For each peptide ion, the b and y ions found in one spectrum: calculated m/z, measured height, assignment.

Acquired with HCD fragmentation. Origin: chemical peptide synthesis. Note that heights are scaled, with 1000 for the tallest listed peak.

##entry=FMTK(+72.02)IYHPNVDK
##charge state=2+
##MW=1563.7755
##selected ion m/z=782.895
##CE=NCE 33
147.11 (148) y1;
262.14 (159) y2;
279.12 (216) b2;
361.21 (76) y3;
380.16 (38) b3;
436.72 (19) y7(2+);
475.25 (82) y4;
572.30 (1000) y5;
580.28 (43) b4;
593.32 (41) y9(2+);
643.84 (148) y10(2+);
693.36 (34) b5;
709.36 (282) y11(2+);
709.36 (282) y6;
856.43 (34) b6;
872.43 (380) y7;
985.51 (396) y8;
993.49 (55) b7;
1185.63 (128) y9;
1286.67 (306) y10;
1418.68 (35) b11

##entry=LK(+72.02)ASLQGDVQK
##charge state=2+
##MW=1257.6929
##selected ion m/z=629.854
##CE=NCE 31
147.11 (240) y1;
273.65 (7) y5(2+);
275.17 (229) y2;
374.24 (33) y3;
385.24 (1000) b3;
437.74 (2) y8(2+);
472.28 (288) b4;
473.25 (2) y9(2+);
546.29 (82) y5;
573.31 (7) y10(2+);
585.36 (8) b5;
674.35 (79) y6;
787.43 (83) y7;
874.46 (119) y8;
945.50 (375) y9

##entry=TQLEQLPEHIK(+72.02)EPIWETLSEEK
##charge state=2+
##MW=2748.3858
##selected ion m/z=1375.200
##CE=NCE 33
147.11 (98) y1;
230.11 (1000) b2;
276.16 (322) y2;
343.20 (527) b3;
405.20 (146) y3;
472.24 (384) b4;
492.23 (764) y4;
600.30 (290) b5;
605.31 (361) y5;
695.37 (194) b11(2+);
706.36 (648) y6;
713.38 (526) b6;
835.40 (347) y7;
905.96 (115) y14(2+);
939.48 (107) b8;
1019.01 (355) y16(2+);
1021.48 (620) y8;
1076.54 (281) b9;
1189.62 (330) b10;
1231.62 (984) y10;
1360.66 (306) y11;
1389.74 (392) b11;
1518.78 (582) b12;
1560.78 (398) y12;
1673.86 (152) y13;
1728.92 (143) b14

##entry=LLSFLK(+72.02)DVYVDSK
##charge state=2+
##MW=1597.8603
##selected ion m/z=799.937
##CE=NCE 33
147.11 (125) y1;
227.18 (878) b2;
234.14 (654) y2;
314.21 (483) b3;
349.17 (572) y3;
448.24 (378) y4;
461.28 (189) b4;
513.26 (53) y8(2+);
569.80 (92) y9(2+);
611.30 (666) y5;
710.37 (432) y6;
825.40 (971) y7;
1025.52 (1000) y8;
1138.60 (579) y9;
1285.67 (242) y10;
1372.70 (563) y11

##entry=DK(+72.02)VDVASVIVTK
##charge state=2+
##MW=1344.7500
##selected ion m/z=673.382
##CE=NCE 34
147.11 (126) y1;
248.16 (196) y2;
316.15 (1000) b2;
347.23 (178) y3;
415.22 (245) b3;
460.31 (202) y4;
530.25 (106) b4;
559.38 (45) y5;
629.31 (24) b5;
646.41 (144) y6;
700.35 (16) b6;
717.45 (267) y7;
816.52 (128) y8;
931.55 (601) y9;
1030.61 (484) y10

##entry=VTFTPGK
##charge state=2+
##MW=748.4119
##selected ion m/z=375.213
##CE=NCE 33
147.11 (177) y1;
201.12 (117) b2;
204.13 (200) y2;
301.19 (1000) y3;
402.23 (140) y4;
549.30 (88) y5;
650.35 (70) y6